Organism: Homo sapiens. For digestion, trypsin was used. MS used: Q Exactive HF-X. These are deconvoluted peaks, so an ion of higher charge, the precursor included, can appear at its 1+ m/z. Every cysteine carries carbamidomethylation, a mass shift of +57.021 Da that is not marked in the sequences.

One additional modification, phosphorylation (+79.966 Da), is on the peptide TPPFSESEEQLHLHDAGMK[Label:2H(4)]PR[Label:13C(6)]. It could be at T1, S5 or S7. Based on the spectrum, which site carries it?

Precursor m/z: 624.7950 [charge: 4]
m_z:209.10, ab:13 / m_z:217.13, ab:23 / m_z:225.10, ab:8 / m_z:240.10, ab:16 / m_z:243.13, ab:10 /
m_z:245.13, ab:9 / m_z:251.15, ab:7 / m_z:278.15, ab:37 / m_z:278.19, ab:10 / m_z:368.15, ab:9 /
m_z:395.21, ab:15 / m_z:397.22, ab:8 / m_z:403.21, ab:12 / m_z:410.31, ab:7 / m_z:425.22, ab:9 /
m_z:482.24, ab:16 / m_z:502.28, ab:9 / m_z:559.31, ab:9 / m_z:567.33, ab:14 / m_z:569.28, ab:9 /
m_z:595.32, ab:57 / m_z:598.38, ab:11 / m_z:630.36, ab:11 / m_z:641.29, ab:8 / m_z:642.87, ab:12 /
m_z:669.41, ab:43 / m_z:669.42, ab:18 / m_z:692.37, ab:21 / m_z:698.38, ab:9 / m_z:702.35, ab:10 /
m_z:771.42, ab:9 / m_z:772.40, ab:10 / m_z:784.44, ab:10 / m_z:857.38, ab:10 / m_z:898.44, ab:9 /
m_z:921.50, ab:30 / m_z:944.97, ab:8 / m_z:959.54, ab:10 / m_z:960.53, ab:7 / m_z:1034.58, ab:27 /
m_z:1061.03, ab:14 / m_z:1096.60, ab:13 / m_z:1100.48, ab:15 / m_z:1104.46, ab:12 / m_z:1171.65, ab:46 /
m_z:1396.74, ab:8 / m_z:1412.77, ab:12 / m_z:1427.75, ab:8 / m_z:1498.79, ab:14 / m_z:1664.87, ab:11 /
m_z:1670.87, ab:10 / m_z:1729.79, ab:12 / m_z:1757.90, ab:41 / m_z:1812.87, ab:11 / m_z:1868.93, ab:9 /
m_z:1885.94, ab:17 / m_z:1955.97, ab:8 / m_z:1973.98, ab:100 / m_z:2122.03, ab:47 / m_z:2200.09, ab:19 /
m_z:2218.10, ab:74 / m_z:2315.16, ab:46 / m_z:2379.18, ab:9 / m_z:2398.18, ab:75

T1, not S5, is consistent with y18(2+) at 1061.03, y17 at 1973.98 and y20 at 2315.16. T1 accounts for y15 at 1757.90, y17 at 1973.98 and y20 at 2315.16, which S7 cannot do. The site turns out to be T1: T[Phospho]PPFSESEEQLHLHDAGMK[Label:2H(4)]PR[Label:13C(6)].

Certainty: 0.90
Peak identities: {"278.19": "y2", "410.31": "y3", "598.38": "y5", "669.41": "y6", "784.44": "y7", "921.50": "y8", "1034.58": "y9", "1171.65": "y10", "642.87": "y11(2+)", "1412.77": "y12", "771.42": "y13(2+)", "1670.87": "y14", "1757.90": "y15", "1973.98": "y17", "1061.03": "y18(2+)", "2218.10": "y19", "2315.16": "y20", "772.40": "y20(3+)", "698.38": "y12-NH3(2+)", "1868.93": "y16-H2O", "1955.97": "y17-H2O", "2200.09": "y19-H2O", "278.15": "b3-H3PO4", "425.22": "b4-H3PO4", "641.29": "b6-H3PO4", "857.38": "b8-H3PO4", "1729.79": "b15-H3PO4", "217.13": "int(PF-CO)", "245.13": "int(PF)", "251.15": "int(LH)"}